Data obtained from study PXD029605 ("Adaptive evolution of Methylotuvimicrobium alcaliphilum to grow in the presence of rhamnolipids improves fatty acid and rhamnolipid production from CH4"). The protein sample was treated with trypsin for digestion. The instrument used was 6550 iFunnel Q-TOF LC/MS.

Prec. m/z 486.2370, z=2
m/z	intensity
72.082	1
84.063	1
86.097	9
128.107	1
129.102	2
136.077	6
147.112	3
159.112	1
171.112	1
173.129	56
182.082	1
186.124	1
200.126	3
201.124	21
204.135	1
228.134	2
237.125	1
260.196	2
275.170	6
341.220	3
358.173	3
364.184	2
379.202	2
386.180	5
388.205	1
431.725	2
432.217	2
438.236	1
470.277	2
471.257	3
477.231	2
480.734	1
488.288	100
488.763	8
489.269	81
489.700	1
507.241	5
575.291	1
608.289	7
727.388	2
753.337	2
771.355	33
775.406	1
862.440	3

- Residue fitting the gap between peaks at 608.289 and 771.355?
  The peaks are 163.066 apart, matching tyrosine (Y) with residue mass 163.063.

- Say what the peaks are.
  y1 147.112, y5 507.241, y6 608.289, y7 771.355, y7++ 386.180, b2 201.124, b3 364.184, y1-H2O 129.102, y4-H2O 432.217, y7-H2O 753.337, a2 173.129, precursor-H2O++ 477.231, immonium L/I 86.097, immonium Y 136.077

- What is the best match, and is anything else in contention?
  - SIYTGDTSK - 99%

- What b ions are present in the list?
  b2 and b3.